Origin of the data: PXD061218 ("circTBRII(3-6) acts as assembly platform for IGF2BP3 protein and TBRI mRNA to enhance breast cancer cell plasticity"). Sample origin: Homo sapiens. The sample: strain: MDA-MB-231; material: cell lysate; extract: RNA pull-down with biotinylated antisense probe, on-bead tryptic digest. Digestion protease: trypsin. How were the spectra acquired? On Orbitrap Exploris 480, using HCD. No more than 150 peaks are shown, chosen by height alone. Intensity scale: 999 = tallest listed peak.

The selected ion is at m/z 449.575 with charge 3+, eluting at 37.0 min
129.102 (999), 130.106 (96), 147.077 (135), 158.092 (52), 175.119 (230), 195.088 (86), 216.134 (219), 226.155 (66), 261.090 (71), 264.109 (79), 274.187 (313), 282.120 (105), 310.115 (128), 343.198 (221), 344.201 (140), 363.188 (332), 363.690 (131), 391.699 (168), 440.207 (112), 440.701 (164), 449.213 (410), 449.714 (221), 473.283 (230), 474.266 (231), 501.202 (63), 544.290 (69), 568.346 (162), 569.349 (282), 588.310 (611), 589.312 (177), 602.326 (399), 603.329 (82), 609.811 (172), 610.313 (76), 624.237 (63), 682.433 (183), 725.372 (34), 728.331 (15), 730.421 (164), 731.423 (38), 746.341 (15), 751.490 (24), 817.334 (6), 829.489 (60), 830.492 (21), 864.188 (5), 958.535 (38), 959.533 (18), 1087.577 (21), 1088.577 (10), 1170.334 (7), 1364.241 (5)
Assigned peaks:
175.119,y_1
473.283,y_4
602.326,y_5
730.421,y_6
829.489,y_7
958.535,y_8
1087.577,y_9
544.290,y_9^2
609.811,y_10^2
158.092,y_1-17
501.202,b_4-17
603.329,y_5 M+1
610.313,y_10^2 M+1
731.423,y_6 M+1
830.492,y_7 M+1
959.533,y_8 M+1
1088.577,y_9 M+1
Leading candidate: KMEEVKEANIR (confidence 0.99)
Mods: none
Formula: C56H99N17O19S
Calculated monoisotopic mass: 1345.7024 Da
Intensity explained: 22%
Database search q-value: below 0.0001
Protein: Poly [ADP-ribose] polymerase 1 (PARP1, P09874)
Taxon: Homo sapiens
Precursor neutral mass: 1345.703 Da
Order not shown by the fragments: A8-I10